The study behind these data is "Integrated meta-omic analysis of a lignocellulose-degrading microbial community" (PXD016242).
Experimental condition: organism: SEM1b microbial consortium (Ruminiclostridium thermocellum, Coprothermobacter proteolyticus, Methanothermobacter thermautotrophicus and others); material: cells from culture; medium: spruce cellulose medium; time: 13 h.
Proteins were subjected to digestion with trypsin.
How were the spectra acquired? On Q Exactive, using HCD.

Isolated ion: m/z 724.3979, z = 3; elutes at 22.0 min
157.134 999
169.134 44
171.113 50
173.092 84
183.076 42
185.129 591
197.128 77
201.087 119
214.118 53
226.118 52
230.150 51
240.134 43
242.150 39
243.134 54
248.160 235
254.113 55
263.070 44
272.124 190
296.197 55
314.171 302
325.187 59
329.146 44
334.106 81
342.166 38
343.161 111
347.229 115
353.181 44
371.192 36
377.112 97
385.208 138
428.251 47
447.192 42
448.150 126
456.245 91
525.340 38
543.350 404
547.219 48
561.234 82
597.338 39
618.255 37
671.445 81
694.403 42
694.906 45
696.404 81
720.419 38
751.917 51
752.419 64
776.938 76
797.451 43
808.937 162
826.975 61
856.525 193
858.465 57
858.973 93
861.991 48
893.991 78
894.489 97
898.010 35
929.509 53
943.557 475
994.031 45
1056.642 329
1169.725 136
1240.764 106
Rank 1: AIEAAVNDM(+15.99)ALISGQKPVVTK (0.99)
Precursor mass error: +2.4 ppm | Intensity explained: 89% | Bonds covered: 16 of 20 | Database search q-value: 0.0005 | Protein's organism: Acetivibrio thermocellus
Fragment ions: 248.160 y2; 347.229 y3; 543.350 y5; 671.445 y6; 856.525 y8; 943.557 y9; 1056.642 y10; 1169.725 y11; 1240.764 y12; 694.403 y13++; 751.917 y14++; 808.937 y15++; 858.465 y16++; 893.991 y17++; 929.509 y18++; 994.031 y19++; 185.129 b2; 314.171 b3; 385.208 b4; 456.245 b5; 230.150 y2-H2O; 525.340 y5-H2O; 776.938 y15-CH4SO++; 861.991 y17-CH4SO++; 157.134 a2; 428.251 a5; 169.134 internal PV-CO; 171.113 internal AV; 173.092 internal EA-CO; 183.076 internal EA-H2O; 197.128 internal PV; 201.087 internal EA; 214.118 internal VN; 242.150 internal AAV; 243.134 internal IE; 254.113 internal EAA-H2O; 263.070 internal DM(+15.99); 272.124 internal EAA; 296.197 internal PVV; 329.146 internal VND; 334.106 internal DM(+15.99)A; 371.192 internal EAAV; 377.112 internal NDM(+15.99); 447.192 internal DM(+15.99)AL; 448.150 internal NDM(+15.99)A; 694.906 y13++ M+1; 752.419 y14++ M+1; 858.973 y16++ M+1; 894.489 y17++ M+1